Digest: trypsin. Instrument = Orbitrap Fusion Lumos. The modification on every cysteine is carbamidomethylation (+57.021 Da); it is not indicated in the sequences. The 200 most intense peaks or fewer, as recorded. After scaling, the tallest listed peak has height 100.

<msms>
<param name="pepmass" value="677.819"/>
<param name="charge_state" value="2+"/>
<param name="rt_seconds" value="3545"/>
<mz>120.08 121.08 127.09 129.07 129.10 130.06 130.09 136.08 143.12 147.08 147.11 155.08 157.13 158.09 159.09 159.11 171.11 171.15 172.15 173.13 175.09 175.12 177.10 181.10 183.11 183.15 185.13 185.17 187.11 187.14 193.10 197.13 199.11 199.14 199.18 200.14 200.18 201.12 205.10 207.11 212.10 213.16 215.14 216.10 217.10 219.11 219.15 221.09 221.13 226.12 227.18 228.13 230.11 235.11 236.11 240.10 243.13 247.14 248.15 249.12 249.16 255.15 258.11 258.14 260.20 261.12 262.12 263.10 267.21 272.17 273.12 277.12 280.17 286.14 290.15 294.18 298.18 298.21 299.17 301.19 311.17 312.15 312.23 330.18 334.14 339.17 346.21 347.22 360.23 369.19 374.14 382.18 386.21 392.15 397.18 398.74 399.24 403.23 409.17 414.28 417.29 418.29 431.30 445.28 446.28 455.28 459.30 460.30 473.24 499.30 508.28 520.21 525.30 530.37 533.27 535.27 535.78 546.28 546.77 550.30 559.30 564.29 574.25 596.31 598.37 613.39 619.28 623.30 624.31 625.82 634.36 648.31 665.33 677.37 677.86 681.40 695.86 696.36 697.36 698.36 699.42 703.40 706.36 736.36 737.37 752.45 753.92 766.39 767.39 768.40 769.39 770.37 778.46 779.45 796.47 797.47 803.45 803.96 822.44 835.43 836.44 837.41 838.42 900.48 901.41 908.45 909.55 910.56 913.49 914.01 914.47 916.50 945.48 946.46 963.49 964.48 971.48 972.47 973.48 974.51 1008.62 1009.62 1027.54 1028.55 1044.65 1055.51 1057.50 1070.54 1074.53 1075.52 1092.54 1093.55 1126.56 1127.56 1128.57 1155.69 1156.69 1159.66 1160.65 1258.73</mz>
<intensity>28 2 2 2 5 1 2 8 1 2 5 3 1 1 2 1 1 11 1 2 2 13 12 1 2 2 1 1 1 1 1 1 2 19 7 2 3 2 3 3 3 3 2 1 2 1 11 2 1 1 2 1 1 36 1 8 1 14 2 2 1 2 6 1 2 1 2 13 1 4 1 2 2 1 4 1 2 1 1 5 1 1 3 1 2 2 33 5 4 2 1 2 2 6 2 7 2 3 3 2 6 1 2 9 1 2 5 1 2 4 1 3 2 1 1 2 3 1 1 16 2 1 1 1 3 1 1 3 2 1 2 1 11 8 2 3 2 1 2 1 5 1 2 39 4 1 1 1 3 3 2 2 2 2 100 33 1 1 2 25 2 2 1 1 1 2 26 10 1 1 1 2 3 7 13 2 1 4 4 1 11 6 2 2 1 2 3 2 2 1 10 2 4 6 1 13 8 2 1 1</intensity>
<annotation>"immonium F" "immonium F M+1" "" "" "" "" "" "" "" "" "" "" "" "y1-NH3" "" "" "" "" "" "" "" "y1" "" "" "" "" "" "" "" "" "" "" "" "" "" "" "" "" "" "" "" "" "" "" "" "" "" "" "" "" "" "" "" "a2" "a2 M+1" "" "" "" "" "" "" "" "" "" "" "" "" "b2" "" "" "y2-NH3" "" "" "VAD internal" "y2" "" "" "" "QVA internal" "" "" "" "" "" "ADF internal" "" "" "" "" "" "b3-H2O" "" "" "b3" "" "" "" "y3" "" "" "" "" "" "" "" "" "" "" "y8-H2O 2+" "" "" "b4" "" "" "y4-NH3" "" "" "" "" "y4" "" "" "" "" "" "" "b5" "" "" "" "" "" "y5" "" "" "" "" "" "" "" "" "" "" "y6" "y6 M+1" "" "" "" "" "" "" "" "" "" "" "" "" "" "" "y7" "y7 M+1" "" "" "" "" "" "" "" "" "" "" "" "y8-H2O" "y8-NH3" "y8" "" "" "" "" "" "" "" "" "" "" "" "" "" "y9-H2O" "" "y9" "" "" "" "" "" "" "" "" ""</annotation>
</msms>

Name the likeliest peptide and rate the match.
DFEQVADFIDR
How sure: confident
Alternatives: none
Probable co-eluting peptide: VVFVLPTVLNPR/2 at m/z 677.42, with b2 199.14, y2 272.17, b3 346.21, y3 386.21, b4 445.28, y4 499.30, y5 598.37, y6 699.42, y7 796.47, y8 909.55, y9 1008.62, y10 1155.69